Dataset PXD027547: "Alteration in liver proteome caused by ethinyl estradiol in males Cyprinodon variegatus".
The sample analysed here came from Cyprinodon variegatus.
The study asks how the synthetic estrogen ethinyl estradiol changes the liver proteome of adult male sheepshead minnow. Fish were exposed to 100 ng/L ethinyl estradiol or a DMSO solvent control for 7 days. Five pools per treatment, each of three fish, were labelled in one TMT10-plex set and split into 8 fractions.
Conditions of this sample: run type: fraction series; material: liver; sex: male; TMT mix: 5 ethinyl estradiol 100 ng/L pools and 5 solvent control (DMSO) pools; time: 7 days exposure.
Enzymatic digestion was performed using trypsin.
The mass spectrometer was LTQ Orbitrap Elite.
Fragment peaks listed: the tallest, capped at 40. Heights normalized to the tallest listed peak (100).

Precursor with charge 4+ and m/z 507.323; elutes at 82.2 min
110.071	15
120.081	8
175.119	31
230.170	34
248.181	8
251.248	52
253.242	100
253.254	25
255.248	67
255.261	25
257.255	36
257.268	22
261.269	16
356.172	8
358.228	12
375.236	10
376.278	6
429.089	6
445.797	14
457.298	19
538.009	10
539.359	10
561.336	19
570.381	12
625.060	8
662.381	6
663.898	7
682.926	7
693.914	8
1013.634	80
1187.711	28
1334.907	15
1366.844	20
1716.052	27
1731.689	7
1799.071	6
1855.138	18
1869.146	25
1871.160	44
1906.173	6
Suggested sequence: [+229.1629]-QVLIRPC[+57.0215]SK[+229.1629]VIVR
Probability: 90%
Lower-ranked matches: none in contention
Mods: a TMT 6/10/11-plex tag on the N-terminus, carbamidomethylation on C7 and a TMT 6/10/11-plex tag on K9 | Chemical formula: C85[13C]8H166N24[15N]2O21S | Explained intensity: 26% | Cleavages seen: 5 of 12 | Protein match: Small ribosomal subunit protein uS8 (A0A3Q2DCA4) | Location: 24-36
Fragment ions: 1013.634 [parent(2+)], 230.170 [whole tag], 175.119 [y1], 1187.711 [y8], 457.298 [b2], 358.228 [b1], 570.381 [b3], 663.898 [y9-17(2+)]